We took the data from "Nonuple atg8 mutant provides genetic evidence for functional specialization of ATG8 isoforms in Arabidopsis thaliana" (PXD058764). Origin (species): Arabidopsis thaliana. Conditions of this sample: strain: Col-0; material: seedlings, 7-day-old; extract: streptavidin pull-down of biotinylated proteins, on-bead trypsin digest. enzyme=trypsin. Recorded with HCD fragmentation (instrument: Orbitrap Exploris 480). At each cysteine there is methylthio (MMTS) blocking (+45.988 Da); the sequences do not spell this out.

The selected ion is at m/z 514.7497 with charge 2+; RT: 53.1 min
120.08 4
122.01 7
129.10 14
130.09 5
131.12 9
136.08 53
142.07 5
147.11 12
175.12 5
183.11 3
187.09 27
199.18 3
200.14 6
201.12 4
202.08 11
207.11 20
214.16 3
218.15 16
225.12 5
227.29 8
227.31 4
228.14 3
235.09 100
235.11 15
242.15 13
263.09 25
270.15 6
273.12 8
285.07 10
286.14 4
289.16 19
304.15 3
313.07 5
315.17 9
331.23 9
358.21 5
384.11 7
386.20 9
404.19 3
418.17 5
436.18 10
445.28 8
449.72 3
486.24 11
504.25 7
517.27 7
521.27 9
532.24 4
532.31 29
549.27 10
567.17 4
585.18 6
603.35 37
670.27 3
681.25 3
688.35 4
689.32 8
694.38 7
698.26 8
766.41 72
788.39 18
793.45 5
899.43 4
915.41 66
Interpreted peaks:
mz,ion
147.11,y1 +K
218.15,y2 +A
331.23,y3 +I
445.28,y4 +N
532.31,y5 +S
603.35,y6 +A
766.41,y7 +Y
915.41,y8 +C
263.09,b2 +IC
698.26,b6
129.10,y1-H2O
130.09,y1-NH3
200.14,y2-H2O
201.12,y2-NH3
235.09,a2
670.27,a6
202.08,int(SN)
207.11,int(YA-CO)
228.14,int(NI)
235.11,int(YA)
273.12,int(ASN)
285.07,int(CY-CO)
313.07,int(CY)
315.17,int(SNI)
384.11,int(CYA)
386.20,int(ASNI)
436.18,int(YASN)
136.08,imm Y
Rank 1: ICYASNIAK 0.99
Mods: only the fixed ones; Error: +1.7 ppm; Share of listed intensity explained: 70%; Backbone bonds with an ion: 8 of 8; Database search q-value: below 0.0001; Residues whose order the peaks leave open: none